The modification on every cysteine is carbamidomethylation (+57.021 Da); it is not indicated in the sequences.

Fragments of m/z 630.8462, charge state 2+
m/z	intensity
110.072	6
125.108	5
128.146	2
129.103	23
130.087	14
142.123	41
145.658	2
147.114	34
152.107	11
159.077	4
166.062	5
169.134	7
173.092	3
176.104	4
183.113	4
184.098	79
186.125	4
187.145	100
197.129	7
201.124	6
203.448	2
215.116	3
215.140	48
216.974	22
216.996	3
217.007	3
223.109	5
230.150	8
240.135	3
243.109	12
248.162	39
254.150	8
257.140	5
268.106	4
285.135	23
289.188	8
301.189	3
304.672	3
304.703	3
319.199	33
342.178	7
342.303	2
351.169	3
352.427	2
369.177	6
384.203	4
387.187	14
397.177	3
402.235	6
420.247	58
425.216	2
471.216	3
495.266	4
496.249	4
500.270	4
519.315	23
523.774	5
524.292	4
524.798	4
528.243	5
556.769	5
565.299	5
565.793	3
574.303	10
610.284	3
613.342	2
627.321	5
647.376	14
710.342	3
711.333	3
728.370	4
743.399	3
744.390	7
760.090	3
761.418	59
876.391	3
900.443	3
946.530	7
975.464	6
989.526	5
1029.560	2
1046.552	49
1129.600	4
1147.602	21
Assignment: ITGK(+100.02)NQVTATK, 0.99
Chemical formula: C53H93N15O20 | Bond coverage: 10 of 10 | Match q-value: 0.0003 | Source protein: Dihydrolipoyl dehydrogenase, mitochondrial (Dld, O08749) | Species: Mus musculus | Residues whose order the peaks leave open: none
What each peak is:
y1	147.114
y2	248.162
y3	319.199
y4	420.247
y5	519.315
y6	647.376
y7	761.418
y8	989.526
y8++	495.266
y9	1046.552
y9++	523.774
y10	1147.602
y10++	574.303
b2	215.140
b4	500.270
y1-H2O	129.103
y1-NH3	130.087
y2-H2O	230.150
y3-H2O	301.189
y4-H2O	402.235
y7-NH3	744.390
y10-H2O++	565.299
y10-NH3++	565.793
b2-H2O	197.129
b3-H2O	254.150
a2	187.145
int. TG	159.077
int. TA	173.092
int. VT-H2O	183.113
int. VT	201.124
int. NQ-CO	215.116
int. NQ	243.109
int. NQV	342.178
int. TGK(+100.02)-H2O	369.177
int. TGK(+100.02)	387.187
int. GK(+100.02)NQ	528.243

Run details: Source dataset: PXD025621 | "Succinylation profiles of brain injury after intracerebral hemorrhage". The analysed material came from Mus musculus. Sample conditions: strain: C57BL/6; material: brain tissue; treatment: sham (saline injection); time: 3 days after surgery; extract: succinyllysine-enriched peptides. Proteolysis was carried out with trypsin. The measurements used Q Exactive HF as the mass spectrometer and HCD for fragmentation.